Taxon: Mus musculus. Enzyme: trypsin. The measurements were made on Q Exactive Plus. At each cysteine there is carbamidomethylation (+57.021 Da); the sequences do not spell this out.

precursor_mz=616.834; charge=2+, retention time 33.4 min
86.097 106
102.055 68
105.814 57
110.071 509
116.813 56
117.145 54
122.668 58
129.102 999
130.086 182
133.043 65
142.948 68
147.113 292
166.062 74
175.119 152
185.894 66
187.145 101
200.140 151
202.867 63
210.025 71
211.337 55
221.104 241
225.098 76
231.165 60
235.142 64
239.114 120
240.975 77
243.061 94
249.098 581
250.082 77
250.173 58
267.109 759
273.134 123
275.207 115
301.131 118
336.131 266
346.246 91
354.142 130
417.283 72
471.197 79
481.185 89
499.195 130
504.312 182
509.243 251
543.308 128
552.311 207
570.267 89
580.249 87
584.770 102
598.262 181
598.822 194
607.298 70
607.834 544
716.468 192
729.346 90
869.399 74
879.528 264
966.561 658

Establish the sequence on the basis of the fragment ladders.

The precursor appears at m/z 616.834 with charge 2+; its neutral mass is 1231.653 Da.

y ions in order from the C-terminus, measured from water plus a proton (19.018):
y1 147.113: +128.095 = K
y2 275.207: +128.094 = K
y3 346.246: +71.039 = A
y4 417.283: +71.037 = A
y5 504.312: +87.029 = S
y7 716.468: +212.156 = possibly L/I + V
y8 879.528: +163.060 = Y
y9 966.561: +87.033 = S
Interval from the last y ion to the full peptide (MH+): 266.10 = possibly E + H

b-ion ladder, read starting at the N-terminus, from a single proton (1.007):
b2 267.109: +266.102 = possibly E + H
b3 354.142: +87.033 = S
b? 729.346: +375.204 = an unassigned stretch

Combined: <266.102>SY<212.156>SAAKK. These steps give only the mass of each gap.

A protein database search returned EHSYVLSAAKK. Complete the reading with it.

- EH: calculated 266.102, observed 266.102
- VL: calculated 212.152, observed 212.156
Calculated mass 1231.656 Da; observed 1231.653 Da.

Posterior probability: 99%
Labelled peaks: 86.097 = L/I immonium, 102.055 = a1, 110.071 = H immonium, 129.102 = y1-H2O, 130.086 = y1-NH3, 147.113 = y1, 200.140 = internal AK, 225.098 = internal HS, 239.114 = a2, 249.098 = b2-H2O, 267.109 = b2, 275.207 = y2, 336.131 = b3-H2O, 346.246 = y3, 354.142 = b3, 417.283 = y4, 499.195 = b4-H2O, 504.312 = y5, 543.308 = y10-H2O(2+), 552.311 = y10(2+), 598.262 = b5-H2O, 607.834 = parent-H2O(2+), 716.468 = y7, 729.346 = b6, 879.528 = y8, 966.561 = y9